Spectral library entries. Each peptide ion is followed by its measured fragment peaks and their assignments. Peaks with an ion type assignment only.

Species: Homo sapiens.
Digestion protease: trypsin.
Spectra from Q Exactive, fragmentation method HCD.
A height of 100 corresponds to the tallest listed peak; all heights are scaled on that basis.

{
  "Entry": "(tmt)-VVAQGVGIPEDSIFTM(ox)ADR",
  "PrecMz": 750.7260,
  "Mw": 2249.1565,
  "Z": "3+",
  "productMz": [101.071, 120.081, 157.097, 158.092, 175.119, 183.149, 199.108, 211.144, 227.102, 230.170, 249.123, 301.244, 329.238, 342.129, 361.183, 362.206, 400.311, 428.307, 429.161, 499.344, 545.268, 599.406, 609.266, 627.402, 684.423, 692.335, 755.497, 756.333, 783.492, 805.418, 840.513, 892.452, 925.605, 953.596, 1007.479, 1136.524, 1233.574, 1297.569],
  "abundance": [8, 14, 8, 5, 43, 45, 33, 16, 25, 25, 5, 15, 36, 30, 6, 7, 5, 38, 12, 39, 9, 6, 7, 37, 93, 27, 13, 12, 28, 6, 100, 16, 7, 13, 13, 6, 26, 5],
  "label": ["imm. Q", "imm. F", "int(GV)", "y1-NH3", "y1", "int(IP-CO)", "int(PE-CO)", "int(IP)", "int(PE)", "cleaved tag", "int(FT)", "a1", "b1", "int(PED)", "y3", "int(IFT)", "a2", "b2", "int(PEDS)", "b3", "y5-CH4SO", "a4", "y5", "b4", "b5", "y6-CH4SO", "a6", "y6", "b6", "y7-CH4SO", "b7", "y8-CH4SO", "a8", "b8", "y9-CH4SO", "y10-CH4SO", "y11-CH4SO", "y11"]
}
Reliability: confident

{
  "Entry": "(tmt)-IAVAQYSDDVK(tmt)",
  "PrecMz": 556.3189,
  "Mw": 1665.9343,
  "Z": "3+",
  "productMz": [101.071, 136.076, 175.071, 185.056, 200.103, 203.066, 223.108, 230.170, 231.061, 233.092, 251.102, 300.082, 315.259, 318.093, 343.254, 359.248, 376.275, 386.296, 414.291, 475.344, 481.155, 485.364, 513.359, 572.359, 584.396, 590.370, 684.459, 687.384, 705.397, 712.454, 774.417, 792.429, 955.493],
  "abundance": [15, 100, 3, 2, 6, 6, 4, 27, 1, 1, 3, 1, 7, 6, 17, 1, 53, 3, 43, 30, 1, 7, 64, 1, 42, 16, 7, 1, 10, 28, 2, 10, 2],
  "label": ["imm. Q", "imm. Y", "int(SD-CO)", "int(SD-H2O)", "int(AQ)", "int(SD)", "int(YS-CO)", "cleaved tag", "int(DD)", "int(YS-H2O)", "int(YS)", "int(SDD-H2O)", "a1", "int(SDD)", "b1", "y1-NH3", "y1", "a2", "b2", "y2", "int(YSDD)", "a3", "b3", "y3-H2O", "b4", "y3", "a5", "y4-H2O", "y4", "b5", "y5-H2O", "y5", "y6"]
}
Reliability: confident

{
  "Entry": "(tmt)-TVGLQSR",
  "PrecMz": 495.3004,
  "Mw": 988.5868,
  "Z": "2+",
  "productMz": [101.071, 112.087, 158.092, 175.119, 230.170, 245.124, 262.150, 299.171, 303.223, 331.217, 373.182, 430.286, 486.295, 487.307, 560.314, 572.396, 600.391, 659.383, 700.458, 728.449],
  "abundance": [32, 25, 50, 64, 100, 22, 11, 6, 13, 35, 12, 18, 12, 98, 20, 25, 43, 20, 6, 16],
  "label": ["imm. Q", "imm. R-NH3", "y1-NH3", "y1", "cleaved tag", "y2-NH3", "y2", "int(GLQ)", "a1", "b1", "y3-NH3", "b2", "precursor-H2O²⁺", "b3", "y5", "a4", "b4", "y6", "a5", "b5"]
}
Reliability: probable

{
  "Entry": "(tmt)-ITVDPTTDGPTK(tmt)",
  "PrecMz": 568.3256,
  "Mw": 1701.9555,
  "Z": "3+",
  "productMz": [155.081, 171.113, 181.097, 189.087, 199.108, 217.082, 230.160, 230.170, 274.103, 287.691, 307.197, 315.259, 343.254, 376.275, 426.291, 444.302, 459.312, 477.323, 515.375, 525.359, 543.370, 574.376, 613.391, 631.398, 658.397, 728.412, 746.424, 755.450, 829.455, 838.487, 847.471, 856.498],
  "abundance": [4, 14, 10, 2, 5, 5, 3, 47, 3, 16, 3, 11, 20, 38, 4, 26, 5, 34, 4, 4, 18, 24, 2, 28, 100, 4, 7, 2, 3, 6, 4, 2],
  "label": ["int(GP)", "int(PT-CO)", "int(PT-H2O)", "int(TD-CO)", "int(PT)", "int(TD)", "y2-H2O²⁺", "cleaved tag", "int(TDG)", "y3²⁺", "y4-H2O²⁺", "a1", "b1", "y1", "b2-H2O", "b2", "y2-H2O", "y2", "a3", "b3-H2O", "b3", "y3", "y4-H2O", "y4", "b4", "y5-H2O", "y5", "b5", "y6-H2O", "b6-H2O", "y6", "b6"]
}
Reliability: confident

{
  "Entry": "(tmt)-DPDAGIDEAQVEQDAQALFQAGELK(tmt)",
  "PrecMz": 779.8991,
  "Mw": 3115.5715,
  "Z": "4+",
  "productMz": [101.071, 102.055, 120.081, 183.076, 187.071, 200.103, 201.087, 217.082, 229.118, 230.170, 240.098, 244.092, 245.076, 258.108, 271.140, 276.134, 286.139, 298.103, 315.129, 316.114, 345.197, 357.176, 376.275, 386.166, 428.758, 444.171, 489.359, 557.276, 618.402, 628.313, 675.423, 685.334, 746.460, 770.425, 798.418, 857.493, 874.518, 913.445, 1021.587, 1042.488, 1113.525, 1241.584],
  "abundance": [36, 32, 74, 10, 14, 34, 11, 8, 18, 42, 18, 10, 57, 11, 6, 18, 12, 7, 14, 11, 36, 10, 100, 10, 7, 6, 55, 34, 17, 25, 72, 76, 45, 10, 52, 8, 13, 31, 15, 17, 12, 10],
  "label": ["imm. Q", "imm. E", "imm. F", "int(EA-H2O)", "int(DA)", "int(AQ)", "int(EA)", "int(DE-CO)", "int(ID)", "cleaved tag", "int(EQ-H2O)", "int(QD)", "int(DE)", "int(EQ)", "int(AQA)", "int(FQ)", "int(GID)", "int(DEA-H2O)", "int(QDA)", "int(DEA)", "b1", "int(QVE)", "y1", "int(DAQA)", "y6-H2O²⁺", "int(DEAQ)", "y2", "b3", "y3", "b4", "y4", "b5", "y5", "a6", "b6", "y6-NH3", "y6", "b7", "y7", "b8", "b9", "b10"]
}
Reliability: confident